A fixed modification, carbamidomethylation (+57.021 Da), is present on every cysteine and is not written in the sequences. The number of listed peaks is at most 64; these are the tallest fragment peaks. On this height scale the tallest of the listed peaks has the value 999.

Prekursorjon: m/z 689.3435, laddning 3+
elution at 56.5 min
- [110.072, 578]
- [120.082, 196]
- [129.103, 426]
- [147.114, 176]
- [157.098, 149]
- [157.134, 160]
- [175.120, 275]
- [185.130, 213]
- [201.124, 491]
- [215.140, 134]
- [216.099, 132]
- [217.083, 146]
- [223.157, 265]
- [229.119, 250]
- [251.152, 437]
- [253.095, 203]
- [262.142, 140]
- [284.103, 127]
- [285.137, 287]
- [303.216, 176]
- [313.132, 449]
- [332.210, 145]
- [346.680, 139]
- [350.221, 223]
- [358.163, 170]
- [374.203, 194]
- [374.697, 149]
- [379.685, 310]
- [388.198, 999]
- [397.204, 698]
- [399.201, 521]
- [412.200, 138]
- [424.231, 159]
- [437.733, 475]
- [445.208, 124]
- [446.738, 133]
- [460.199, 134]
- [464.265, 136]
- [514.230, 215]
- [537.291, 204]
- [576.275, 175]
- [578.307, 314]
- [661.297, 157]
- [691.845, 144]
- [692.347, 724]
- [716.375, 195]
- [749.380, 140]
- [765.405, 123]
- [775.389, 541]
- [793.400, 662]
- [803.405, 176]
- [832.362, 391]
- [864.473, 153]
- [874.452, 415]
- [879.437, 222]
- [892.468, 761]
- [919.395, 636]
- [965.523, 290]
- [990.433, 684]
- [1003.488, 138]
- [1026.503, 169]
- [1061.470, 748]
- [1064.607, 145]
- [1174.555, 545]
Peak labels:
147.114	y1+
262.142	y2+
399.201	y3+
514.230	y4+
661.297	y5+
832.362	y7+
919.395	y8+
460.199	y8++
990.433	y9+
1061.470	y10+
1174.555	y11+
251.152	b2+
350.221	b3+
464.265	b4+
578.307	b5+
692.347	b6+
346.680	b6++
793.400	b7+
397.204	b7++
892.468	b8+
446.738	b8++
129.103	y1-H2O+
332.210	b3-H2O+
775.389	b7-H2O+
388.198	b7-H2O++
874.452	b8-H2O+
437.733	b8-H2O++
223.157	a2+
765.405	a7+
864.473	a8+
157.134	int(IA-CO)
185.130	int(IA)
201.124	int(TV)
216.099	int(NT)
253.095	int(DH)
110.072	imm H
120.082	imm F
Ranked matches: {"HLVNNNTVIAASGNFDHDK": "very strong"}
Modified residues: none | Formula: C88H136N28O30 | Monoisotopic mass: 2064.9977 Da | Precursor error: +5.3 ppm | Share of listed intensity explained: 73% | Cleavages seen: 16 of 18 | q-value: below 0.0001 | Species: Candida albicans | Observed mass: 2065.009 Da | Order not fixed by the main ion series: H1-L2, G13-N14

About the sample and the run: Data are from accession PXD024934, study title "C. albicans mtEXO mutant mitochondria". Taxon: Candida albicans. Sample details: material: isolated mitochondria; extract: FASP trypsin digest. Enzyme: trypsin. Acquisition: HCD on LTQ Orbitrap Elite.